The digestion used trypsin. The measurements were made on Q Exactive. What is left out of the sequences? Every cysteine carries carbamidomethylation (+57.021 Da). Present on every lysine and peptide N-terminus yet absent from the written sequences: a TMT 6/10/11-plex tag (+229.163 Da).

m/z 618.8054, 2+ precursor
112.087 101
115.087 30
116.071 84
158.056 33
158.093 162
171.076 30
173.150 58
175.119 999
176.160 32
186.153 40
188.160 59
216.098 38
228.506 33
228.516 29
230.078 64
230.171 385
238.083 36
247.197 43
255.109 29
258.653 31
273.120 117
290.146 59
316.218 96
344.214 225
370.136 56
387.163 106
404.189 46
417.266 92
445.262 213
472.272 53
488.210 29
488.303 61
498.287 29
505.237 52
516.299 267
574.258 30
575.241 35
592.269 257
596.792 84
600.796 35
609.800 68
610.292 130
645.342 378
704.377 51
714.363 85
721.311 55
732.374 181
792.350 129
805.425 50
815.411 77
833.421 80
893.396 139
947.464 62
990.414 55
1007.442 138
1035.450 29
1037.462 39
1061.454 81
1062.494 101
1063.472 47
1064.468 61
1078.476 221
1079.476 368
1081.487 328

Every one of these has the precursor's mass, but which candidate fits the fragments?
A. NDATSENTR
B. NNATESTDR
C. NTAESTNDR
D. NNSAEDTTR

Final answer: C, NTAESTNDR. Totals of matched b and y ions: 4 for A, 6 for B, 16 for C and 4 for D.

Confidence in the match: firm, 99%
Identified fragments: 175.119 y1, 230.171 tag ion, 645.342 b4, 516.299 b3, 592.269 y5, 344.214 b1, 445.262 b2, 732.374 b5, 158.093 y1-NH3, 893.396 y8, 610.292 parent-NH3^2, 792.350 y7, 273.120 y2-NH3, 387.163 y3-NH3, 112.087 R-NH3 immonium, 1062.494 b8, 316.218 a1, 417.266 a2, 714.363 b5-H2O, 833.421 b6, 815.411 b6-H2O, 609.800 parent-H2O^2, 230.078 int. ND, 947.464 b7, 488.303 a3, 290.146 y2, 721.311 y6, 505.237 y4, 704.377 a5, 805.425 a6, 404.189 y3, 216.098 int. TN, 575.241 y5-NH3, 574.258 y5-H2O, 488.210 y4-NH3, 498.287 b3-H2O